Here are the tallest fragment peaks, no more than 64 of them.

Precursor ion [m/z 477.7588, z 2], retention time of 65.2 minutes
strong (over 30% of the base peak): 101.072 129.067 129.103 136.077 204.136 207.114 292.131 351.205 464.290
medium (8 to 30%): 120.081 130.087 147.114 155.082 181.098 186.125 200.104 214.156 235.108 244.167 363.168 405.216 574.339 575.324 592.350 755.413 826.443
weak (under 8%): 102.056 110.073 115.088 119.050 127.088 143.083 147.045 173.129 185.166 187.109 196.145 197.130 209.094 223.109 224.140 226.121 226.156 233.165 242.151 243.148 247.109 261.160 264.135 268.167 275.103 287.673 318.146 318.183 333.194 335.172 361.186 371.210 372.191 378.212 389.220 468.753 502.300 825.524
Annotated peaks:
147.11	y1 +K
204.14	y2 +G
351.21	y3 +F
464.29	y4 +I
592.35	y5 +Q
755.41	y6 +Y
378.21	y6(2+)
826.44	y7 +A
129.07	b2 +GA
200.10	b3 +A
363.17	b4 +Y
129.10	y1-18
130.09	y1-17
186.13	y2-18
187.11	y2-17
333.19	y3-18
575.32	y5-17
405.22	y7-17(2+)
101.07	a2
335.17	a4
468.75	parent-18(2+)
115.09	internal AA-28
143.08	internal AA
207.11	internal AY-28
214.16	internal QI-28
233.17	internal IF-28
235.11	internal AY
242.15	internal QI
261.16	internal IF
264.14	internal YQ-28
292.13	internal YQ
318.18	internal IFG
389.22	internal QIF
120.08	imm. F
136.08	imm. Y
Top hit: GAAYQIFGK
Match confidence: 0.99
Modified residues: none | Molecular formula: C45H67N11O12 | Theoretical neutral mass: 953.4971 Da | Mass error: +6.3 ppm | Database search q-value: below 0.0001 | Protein match: F1F0 ATP synthase subunit k (ATP19, A0A1D8PFD4) | Location: 2-10 | Residues whose order the peaks leave open: G1-A2

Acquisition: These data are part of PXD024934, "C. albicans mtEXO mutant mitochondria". This sample is of Candida albicans origin. Sample details: material: isolated mitochondria; extract: FASP trypsin digest. The sample was digested using trypsin. The instrument was LTQ Orbitrap Elite, and the fragmentation method was HCD.